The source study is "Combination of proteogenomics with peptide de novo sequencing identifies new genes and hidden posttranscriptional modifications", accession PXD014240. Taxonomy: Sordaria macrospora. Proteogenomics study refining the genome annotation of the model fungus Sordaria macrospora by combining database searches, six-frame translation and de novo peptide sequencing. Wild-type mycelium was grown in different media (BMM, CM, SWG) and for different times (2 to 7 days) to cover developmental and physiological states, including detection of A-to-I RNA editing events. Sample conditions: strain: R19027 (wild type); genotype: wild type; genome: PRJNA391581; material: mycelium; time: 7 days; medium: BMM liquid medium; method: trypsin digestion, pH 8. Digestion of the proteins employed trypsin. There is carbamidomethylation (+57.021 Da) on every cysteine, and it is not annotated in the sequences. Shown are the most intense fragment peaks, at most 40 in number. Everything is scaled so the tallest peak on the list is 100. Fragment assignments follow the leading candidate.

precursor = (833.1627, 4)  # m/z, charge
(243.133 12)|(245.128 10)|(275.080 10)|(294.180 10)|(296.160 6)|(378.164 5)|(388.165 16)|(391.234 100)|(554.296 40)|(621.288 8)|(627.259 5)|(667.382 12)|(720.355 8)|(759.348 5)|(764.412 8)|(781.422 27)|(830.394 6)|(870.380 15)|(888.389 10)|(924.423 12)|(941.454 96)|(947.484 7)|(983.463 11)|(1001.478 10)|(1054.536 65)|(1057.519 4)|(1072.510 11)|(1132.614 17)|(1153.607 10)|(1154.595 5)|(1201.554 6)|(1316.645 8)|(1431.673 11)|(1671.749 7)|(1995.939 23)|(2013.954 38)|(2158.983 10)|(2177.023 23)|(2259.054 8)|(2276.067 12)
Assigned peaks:
b_2 243.133
internal-PF 245.128
internal-CN 275.080
y_2 294.180
b_3-H2O 296.160
internal-VDY 378.164
internal-ICN 388.165
y_3 391.234
y_4 554.296
b_6-H2O 627.259
y_5 667.382
y_6 781.422
b_8-H2O 870.380
b_8 888.389
y_7-NH3 924.423
y_7 941.454
b_9-H2O 983.463
b_9 1001.478
y_8 1054.536
b_10 1072.510
y_9 1153.607
b_11 1201.554
y_11 1431.673
b_15 1671.749
b_18-H2O 1995.939
b_18 2013.954
b_19-H2O 2158.983
b_19 2177.023
b_20-NH3 2259.054
b_20 2276.067
Candidate: ELASDEKDLAEQNIDKVDYVICNLYPFK
Estimated confidence: 99%
Cleavages seen: 16 of 27
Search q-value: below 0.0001
Protein match: MGS-like domain-containing protein (SMACR_05730, A0A8S8ZBR0)
Location: 81-108
Organism: Sordaria macrospora
Residues whose order the peaks leave open: E1-L2, A3-D8, Q12-D15, K16-V17, F27-K28